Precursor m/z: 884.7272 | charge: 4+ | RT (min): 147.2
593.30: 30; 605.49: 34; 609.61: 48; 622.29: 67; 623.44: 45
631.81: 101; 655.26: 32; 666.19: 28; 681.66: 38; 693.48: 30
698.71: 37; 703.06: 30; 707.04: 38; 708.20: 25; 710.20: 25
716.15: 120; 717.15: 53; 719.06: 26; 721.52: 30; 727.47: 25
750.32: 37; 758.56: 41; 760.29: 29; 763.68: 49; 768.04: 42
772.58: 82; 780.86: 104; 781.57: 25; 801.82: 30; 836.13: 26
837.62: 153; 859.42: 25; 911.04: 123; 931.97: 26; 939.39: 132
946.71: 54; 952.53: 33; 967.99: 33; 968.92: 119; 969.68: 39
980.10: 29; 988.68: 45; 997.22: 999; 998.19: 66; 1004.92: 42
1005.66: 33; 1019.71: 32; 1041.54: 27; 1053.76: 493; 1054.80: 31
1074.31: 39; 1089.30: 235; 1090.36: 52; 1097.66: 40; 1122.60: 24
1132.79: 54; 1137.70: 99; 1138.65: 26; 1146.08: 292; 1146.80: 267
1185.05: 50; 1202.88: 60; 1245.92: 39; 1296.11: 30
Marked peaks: y11++ at 631.81 | y14++ +QAV at 780.86 | y15++ +I at 837.62 | y16++ +F at 911.04 | y17++ +D at 968.92 | y18++ +G at 997.22 | y19++ +L at 1053.76 | y20++ +A at 1089.30 | y21++ +N at 1146.08 | y25+++ at 939.39 | b5+ at 593.30 | b6+ +Q at 721.52 | b12++ at 716.15 | b13++ +L at 772.58
Possible peptides: {"VK[+8.0142]LEDQPQWINALGDFIQAVPER[+10.0083]VDALVMSK[+8.0142]": 0.50, "VK[+8.0142]LEDQPQWLNALGDFIQAVPER[+10.0083]VDALVMSK[+8.0142]": 0.50}
These differ only by I and L, which have the same mass.
Observed mass: 3534.880 Da

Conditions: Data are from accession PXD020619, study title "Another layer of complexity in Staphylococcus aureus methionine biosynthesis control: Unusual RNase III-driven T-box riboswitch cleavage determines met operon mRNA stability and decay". Biological source: Staphylococcus aureus subsp. aureus str. Newman. Proteins were subjected to digestion with trypsin. The spectra were recorded with CID fragmentation. Fragment tolerance: 0.5 m/z.